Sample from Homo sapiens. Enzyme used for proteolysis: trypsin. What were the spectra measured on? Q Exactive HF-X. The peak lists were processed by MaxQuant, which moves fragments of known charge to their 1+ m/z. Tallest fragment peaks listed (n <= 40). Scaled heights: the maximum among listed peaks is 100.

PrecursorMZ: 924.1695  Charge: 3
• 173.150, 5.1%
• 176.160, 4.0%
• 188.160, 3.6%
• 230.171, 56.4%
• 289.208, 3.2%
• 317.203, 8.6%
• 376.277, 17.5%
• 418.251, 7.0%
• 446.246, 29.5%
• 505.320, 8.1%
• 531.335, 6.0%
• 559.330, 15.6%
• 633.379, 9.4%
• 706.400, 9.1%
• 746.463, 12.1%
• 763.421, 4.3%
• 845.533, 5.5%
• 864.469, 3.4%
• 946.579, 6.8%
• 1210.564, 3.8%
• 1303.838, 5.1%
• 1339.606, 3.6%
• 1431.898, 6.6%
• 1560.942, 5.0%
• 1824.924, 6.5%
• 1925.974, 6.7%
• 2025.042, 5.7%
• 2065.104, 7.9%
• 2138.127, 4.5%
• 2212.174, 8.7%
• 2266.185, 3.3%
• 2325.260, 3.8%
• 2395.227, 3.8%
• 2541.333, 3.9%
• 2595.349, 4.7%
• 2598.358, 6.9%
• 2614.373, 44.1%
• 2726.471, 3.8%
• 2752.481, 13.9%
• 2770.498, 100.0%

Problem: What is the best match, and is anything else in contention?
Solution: (+229.16)-SEIFGTC(+57.02)GEEQK(+229.16)TVLQEK(+229.16)
Probability: 0.99
Lower-ranked matches: none

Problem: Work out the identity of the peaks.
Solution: {"376.277": "y1", "505.320": "y2", "633.379": "y3", "746.463": "y4", "845.533": "y5", "946.579": "y6", "1303.838": "y7", "1431.898": "y8", "1560.942": "y9", "2065.104": "y14", "2212.174": "y15", "2325.260": "y16", "317.203": "b1", "446.246": "b2", "559.330": "b3", "706.400": "b4", "763.421": "b5", "864.469": "b6", "1210.564": "b9", "1339.606": "b10", "1824.924": "b12", "1925.974": "b13", "2025.042": "b14", "2138.127": "b15", "2266.185": "b16", "2395.227": "b17", "289.208": "a1", "418.251": "a2", "531.335": "a3", "2770.498": "p", "230.171": "intact tag"}

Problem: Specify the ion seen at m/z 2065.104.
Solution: m/z 2065.104 corresponds to y14, i.e. the last 14 residues (GTCGEEQKTVLQEK), charge 1+.

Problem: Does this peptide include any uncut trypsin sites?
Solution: 1, after K12.

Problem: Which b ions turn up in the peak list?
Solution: b1, b2, b3, b4, b5, b6, b9, b10, b12, b13, b14, b15, b16 and b17.